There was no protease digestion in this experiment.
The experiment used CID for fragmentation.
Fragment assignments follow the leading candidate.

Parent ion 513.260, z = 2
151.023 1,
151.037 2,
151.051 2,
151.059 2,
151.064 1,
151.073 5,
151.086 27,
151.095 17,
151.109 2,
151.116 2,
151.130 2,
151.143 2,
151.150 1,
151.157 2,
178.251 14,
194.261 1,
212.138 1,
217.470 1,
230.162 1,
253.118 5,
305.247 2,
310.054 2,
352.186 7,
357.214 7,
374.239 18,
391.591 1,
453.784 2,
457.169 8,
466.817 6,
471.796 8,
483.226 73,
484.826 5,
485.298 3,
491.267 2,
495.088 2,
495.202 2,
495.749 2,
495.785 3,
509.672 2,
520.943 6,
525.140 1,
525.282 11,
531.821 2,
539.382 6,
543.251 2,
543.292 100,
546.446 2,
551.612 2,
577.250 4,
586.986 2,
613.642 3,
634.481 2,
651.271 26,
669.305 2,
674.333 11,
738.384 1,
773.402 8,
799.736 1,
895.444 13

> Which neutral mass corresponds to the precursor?
1024.505 Da = 2 × (m/z − 1.00728).

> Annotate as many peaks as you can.
y2+ 253.118
y3+ 352.186
y4+ 483.226
y5+ 669.305
b4+ 357.214
b5+ 543.292
b6+ 674.333
b7+ 773.402
b5-H2O+ 525.282

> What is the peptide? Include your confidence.
ATIAWMVSF
P(correct): 99%

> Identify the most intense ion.
It is b5+ at m/z 543.292: the first 5 residues (ATIAW), charge 1+.

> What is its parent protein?
Glioma pathogenesis-related protein 1 (GLIPR1, P48060), residues 6 to 14.

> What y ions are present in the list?
y2, y3, y4 and y5.

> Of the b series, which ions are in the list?
b4, b5, b6 and b7.